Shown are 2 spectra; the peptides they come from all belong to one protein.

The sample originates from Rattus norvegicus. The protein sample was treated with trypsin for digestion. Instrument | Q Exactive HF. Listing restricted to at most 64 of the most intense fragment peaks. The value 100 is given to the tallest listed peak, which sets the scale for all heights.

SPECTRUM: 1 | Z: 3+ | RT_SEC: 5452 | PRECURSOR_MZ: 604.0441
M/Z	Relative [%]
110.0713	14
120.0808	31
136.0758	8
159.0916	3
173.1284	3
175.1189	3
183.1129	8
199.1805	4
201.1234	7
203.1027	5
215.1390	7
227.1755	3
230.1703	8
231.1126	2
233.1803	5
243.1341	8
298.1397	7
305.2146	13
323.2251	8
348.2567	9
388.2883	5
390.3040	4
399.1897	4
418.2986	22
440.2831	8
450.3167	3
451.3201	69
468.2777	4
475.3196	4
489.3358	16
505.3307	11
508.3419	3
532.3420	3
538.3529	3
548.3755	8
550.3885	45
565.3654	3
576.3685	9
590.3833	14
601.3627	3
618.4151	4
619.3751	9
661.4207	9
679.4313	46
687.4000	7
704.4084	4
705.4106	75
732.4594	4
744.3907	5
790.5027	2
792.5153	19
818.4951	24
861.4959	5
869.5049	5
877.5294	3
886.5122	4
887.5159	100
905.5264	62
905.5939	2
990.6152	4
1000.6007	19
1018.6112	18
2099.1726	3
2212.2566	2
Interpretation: (+304.21)-LATDLSLIEVK(+304.21), 99%
Fragment ions: b6-H2O (887.5159); b4 (705.4106); y1 (451.3201); b6 (905.5264); y3 (679.4313); y2 (550.3885); b5 (818.4951); b1 (418.2986); y4 (792.5153); b7-H2O (1000.6007); b7 (1018.6112); b2 (489.3358); b3 (590.3833); tag ion (305.2146); y3-H2O (661.4207); internal LS-H2O (183.1129); internal IE (243.1341); internal IE-CO (215.1390); internal LS (201.1234); b4-H2O (687.4000); internal LI-CO (199.1805); a7 (990.6152); a1 (390.3040); a6 (877.5294); internal LI (227.1755); internal LS-CO (173.1284); y5 (905.5939); a5 (790.5027)

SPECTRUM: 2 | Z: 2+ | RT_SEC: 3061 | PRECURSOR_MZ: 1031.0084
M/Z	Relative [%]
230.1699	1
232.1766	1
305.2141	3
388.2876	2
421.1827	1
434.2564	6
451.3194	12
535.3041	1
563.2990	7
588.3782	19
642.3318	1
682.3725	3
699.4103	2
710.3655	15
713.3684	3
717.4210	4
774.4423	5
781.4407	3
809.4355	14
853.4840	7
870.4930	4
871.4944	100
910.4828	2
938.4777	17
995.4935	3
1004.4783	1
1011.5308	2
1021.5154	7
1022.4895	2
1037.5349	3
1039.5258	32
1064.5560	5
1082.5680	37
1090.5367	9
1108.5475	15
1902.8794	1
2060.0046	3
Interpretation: (+304.21)-EEFVETC(+47.98)PGEHK(+304.21), 90%
Fragment ions: y5 (871.4944); b6 (1039.5258); y2 (588.3782); b5 (938.4777); b3 (710.3655); b4 (809.4355); y1 (451.3194); b2 (563.2990); y5-H2O (853.4840); b6-H2O (1021.5154); b1 (434.2564); y4 (774.4423); y3 (717.4210); a4 (781.4407); tag ion (305.2141); a3 (682.3725); a6 (1011.5308); y6 (1022.4895); y3-H2O (699.4103); a5 (910.4828); internal PGEH (421.1827); a2 (535.3041); y6-H2O (1004.4783)

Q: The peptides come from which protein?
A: Microtubule-associated protein 2 (Map2, P15146).